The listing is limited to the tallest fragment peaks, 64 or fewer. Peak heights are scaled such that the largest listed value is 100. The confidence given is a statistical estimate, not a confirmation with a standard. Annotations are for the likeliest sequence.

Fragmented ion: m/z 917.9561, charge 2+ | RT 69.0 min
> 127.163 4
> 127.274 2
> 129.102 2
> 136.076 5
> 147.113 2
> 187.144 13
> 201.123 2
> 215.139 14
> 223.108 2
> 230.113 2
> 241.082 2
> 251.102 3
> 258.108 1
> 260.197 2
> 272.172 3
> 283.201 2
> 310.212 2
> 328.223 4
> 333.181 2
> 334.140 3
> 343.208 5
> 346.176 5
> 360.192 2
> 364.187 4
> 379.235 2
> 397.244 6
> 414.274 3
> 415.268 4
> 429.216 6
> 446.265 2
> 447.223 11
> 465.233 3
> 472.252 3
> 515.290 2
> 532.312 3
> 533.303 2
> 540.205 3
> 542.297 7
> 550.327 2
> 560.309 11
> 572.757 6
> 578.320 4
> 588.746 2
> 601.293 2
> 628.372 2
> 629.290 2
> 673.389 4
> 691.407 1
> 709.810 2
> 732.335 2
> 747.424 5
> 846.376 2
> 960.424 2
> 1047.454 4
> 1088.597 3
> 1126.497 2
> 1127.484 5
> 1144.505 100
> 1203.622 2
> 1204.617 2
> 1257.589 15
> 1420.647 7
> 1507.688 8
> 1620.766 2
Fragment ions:
272.172	y2
343.208	y3
472.252	y4
601.293	y5
732.335	y6
846.376	y7
960.424	y8
1047.454	y9
1144.505	y10
572.757	y10^2+
1257.589	y11
1420.647	y12
1507.688	y13
1620.766	y14
215.139	b2
328.223	b3
578.320	b5
691.407	b6
1126.497	y10-H2O
1127.484	y10-NH3
310.212	b3-H2O
397.244	b4-H2O
560.309	b5-H2O
673.389	b6-H2O
187.144	a2
550.327	a5
201.123	internal LS
223.108	internal SY-CO
251.102	internal SY
346.176	internal LSY-H2O
364.187	internal LSY
136.076	imm. Y
Likeliest peptide: TLLSYLPSNNMEEAPR, firm, 99%
Modified residues: none
Molecular formula: C79H127N21O27S
Precursor error: +2.5 ppm
Share of listed intensity explained: 73%
Cleavages seen: 13 of 15
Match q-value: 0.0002
Taxon: Segatella baroniae
Neutral mass: 1833.898 Da
Order not fixed by the main ion series: T1-L2, P15-R16

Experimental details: organism=Segatella baroniae B14. Sample conditions: strain: B14; material: cells; medium: M2-B. Cleaved with trypsin. Peptides were fragmented with HCD and the spectra were recorded on Q Exactive HF.